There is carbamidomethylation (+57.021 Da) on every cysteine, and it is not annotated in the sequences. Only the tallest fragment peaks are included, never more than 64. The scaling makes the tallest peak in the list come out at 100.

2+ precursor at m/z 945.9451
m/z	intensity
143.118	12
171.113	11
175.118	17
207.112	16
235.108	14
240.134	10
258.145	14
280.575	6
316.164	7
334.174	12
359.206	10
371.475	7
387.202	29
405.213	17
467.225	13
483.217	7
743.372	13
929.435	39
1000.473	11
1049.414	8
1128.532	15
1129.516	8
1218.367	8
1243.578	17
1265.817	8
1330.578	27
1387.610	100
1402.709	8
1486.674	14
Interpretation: AVSFVGSDQAGEYIYER [firm, 99%]
Modifications: none; Elemental formula: C84H123N21O29; Error: -2.1 ppm; Explained intensity: 82%; Stretches of unproven order: A1-V2, S7-D8, G11-E12, Y13-I14, Y15-E16
Peak identities: 175.118 y1; 467.225 y3; 743.372 y5; 929.435 y7; 1000.473 y8; 1128.532 y9; 1330.578 y11; 1387.610 y12; 1486.674 y13; 171.113 b2; 258.145 b3; 405.213 b4; 240.134 b3-H2O; 387.202 b4-H2O; 143.118 a2; 207.112 int SF-CO; 235.108 int SF; 316.164 int VSF-H2O; 334.174 int VSF

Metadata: The sample material stems from Trichoplax sp. H2. Sample details: material: whole animals. Digestion enzyme: trypsin. Instrument: Q Exactive; fragmentation: HCD.